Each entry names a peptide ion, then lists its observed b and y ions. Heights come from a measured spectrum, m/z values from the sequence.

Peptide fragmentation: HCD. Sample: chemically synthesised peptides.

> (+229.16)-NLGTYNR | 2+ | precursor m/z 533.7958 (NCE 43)
- 175.119  100.0 [y1]
- 289.162  10.0 [y2]
- 344.213  91.0 [b1]
- 452.225  12.0 [y3]
- 457.297  38.0 [b2]
- 514.319  71.0 [b3]
- 553.273  6.0 [y4]
- 610.294  29.0 [y5]
- 615.366  94.0 [b4]
- 723.378  24.0 [y6]
- 778.430  16.0 [b5]

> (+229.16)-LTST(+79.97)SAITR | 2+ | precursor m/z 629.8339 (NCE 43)
- 175.119  100.0 [y1]
- 276.167  17.0 [y2]
- 343.254  49.0 [b1]
- 389.251  10.0 [y3]
- 444.302  29.0 [b2]
- 460.288  9.0 [y4]
- 531.334  11.0 [b3]
- 547.320  22.0 [y5]

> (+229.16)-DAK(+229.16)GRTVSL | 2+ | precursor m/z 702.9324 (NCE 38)
- 219.134  2.0 [y2]
- 345.197  19.0 [b1]
- 415.760  1.0 [b4²⁺]
- 416.234  3.0 [b2]
- 493.811  15.0 [b5²⁺]
- 495.319  1.0 [y7²⁺]
- 530.837  100.0 [y8²⁺]
- 544.335  7.0 [b6²⁺]
- 575.351  2.0 [y5]
- 593.869  11.0 [b7²⁺]
- 632.373  4.0 [y6]
- 637.385  17.0 [b8²⁺]
- 773.492  2.0 [b3]
- 830.514  2.0 [b4]
- 989.630  2.0 [y7]
- 1060.668  13.0 [y8]

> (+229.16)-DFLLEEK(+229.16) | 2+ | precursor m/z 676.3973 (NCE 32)
- 345.197  79.0 [b1]
- 376.276  92.0 [y1]
- 492.266  60.0 [b2]
- 505.318  60.0 [y2]
- 605.350  100.0 [b3]
- 634.361  46.0 [y3]
- 718.434  54.0 [b4]
- 747.445  70.0 [y4]
- 847.476  60.0 [b5]
- 860.529  35.0 [y5]
- 976.519  41.0 [b6]
- 1007.597  49.0 [y6]

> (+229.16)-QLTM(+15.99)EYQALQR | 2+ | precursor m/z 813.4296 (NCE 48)
- 175.119  50.0 [y1]
- 303.178  10.0 [y2]
- 358.229  100.0 [b1]
- 416.262  6.0 [y3]
- 471.313  27.0 [b2]
- 487.299  7.0 [y4]
- 572.361  23.0 [b3]
- 615.357  5.0 [y5]
- 719.396  1.0 [b4]
- 778.421  11.0 [y6]
- 848.439  3.0 [b5]
- 907.463  4.0 [y7]

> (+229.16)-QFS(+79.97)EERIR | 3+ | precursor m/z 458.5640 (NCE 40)
- 120.081  30.0 [F immonium]
- 175.119  38.0 [y1]
- 222.656  19.0 [y3²⁺]
- 287.177  100.0 [y4²⁺]
- 288.203  18.0 [y2]
- 351.698  3.0 [y5²⁺]
- 358.229  49.0 [b1]
- 444.304  2.0 [y3]
- 505.297  10.0 [b2]
- 573.347  3.0 [y4]

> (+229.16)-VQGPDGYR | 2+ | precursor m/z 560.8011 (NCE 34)
- 175.119  23.0 [y1]
- 329.239  23.0 [b1]
- 338.182  1.0 [y2]
- 395.204  100.0 [y3]
- 457.297  16.0 [b2]
- 514.319  9.0 [b3]
- 607.283  3.0 [y5]
- 664.305  7.0 [y6]
- 726.398  52.0 [b5]
- 783.420  14.0 [b6]
- 792.363  9.0 [y7]
- 946.483  6.0 [b7]

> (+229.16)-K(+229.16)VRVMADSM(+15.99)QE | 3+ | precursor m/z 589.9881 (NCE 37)
- 148.060  19.0 [y1]
- 276.119  6.0 [y2]
- 294.218  1.0 [b1²⁺]
- 421.802  5.0 [b3²⁺]
- 536.857  4.0 [b5²⁺]
- 572.375  5.0 [b6²⁺]
- 587.428  2.0 [b1]
- 629.889  100.0 [b7²⁺]
- 673.405  59.0 [b8²⁺]
- 746.923  13.0 [b9²⁺]

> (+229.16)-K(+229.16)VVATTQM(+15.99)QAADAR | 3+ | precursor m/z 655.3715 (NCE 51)
- 175.119  34.0 [y1]
- 246.156  100.0 [y2]
- 294.218  25.0 [b1²⁺]
- 343.752  29.0 [b2²⁺]
- 361.183  3.0 [y3]
- 393.286  29.0 [b3²⁺]
- 428.805  20.0 [b4²⁺]
- 432.220  3.0 [y4]
- 479.328  13.0 [b5²⁺]
- 503.257  4.0 [y5]
- 529.852  6.0 [b6²⁺]
- 587.428  20.0 [b1]
- 593.882  3.0 [b7²⁺]
- 631.316  4.0 [y6]
- 686.497  8.0 [b2]
- 785.565  7.0 [b3]
- 856.602  6.0 [b4]
- 957.650  2.0 [b5]
- 1058.697  1.0 [b6]

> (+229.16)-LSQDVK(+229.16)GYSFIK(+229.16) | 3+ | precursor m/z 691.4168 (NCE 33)
- 343.254  21.0 [b1]
- 376.276  23.0 [y1]
- 430.286  6.0 [b2]
- 489.360  9.0 [y2]
- 558.345  4.0 [b3]
- 565.353  24.0 [b6²⁺]
- 593.863  11.0 [b7²⁺]
- 636.428  9.0 [y3]
- 650.905  14.0 [y7²⁺]
- 673.372  57.0 [b4]
- 675.395  22.0 [b8²⁺]
- 700.439  100.0 [y8²⁺]
- 718.911  12.0 [b9²⁺]
- 723.460  15.0 [y4]
- 757.953  7.0 [y9²⁺]
- 772.440  6.0 [b5]
- 792.445  12.0 [b10²⁺]
- 821.982  5.0 [y10²⁺]
- 848.987  11.0 [b11²⁺]
- 865.498  29.0 [y11²⁺]
- 886.524  3.0 [y5]
- 943.545  13.0 [y6]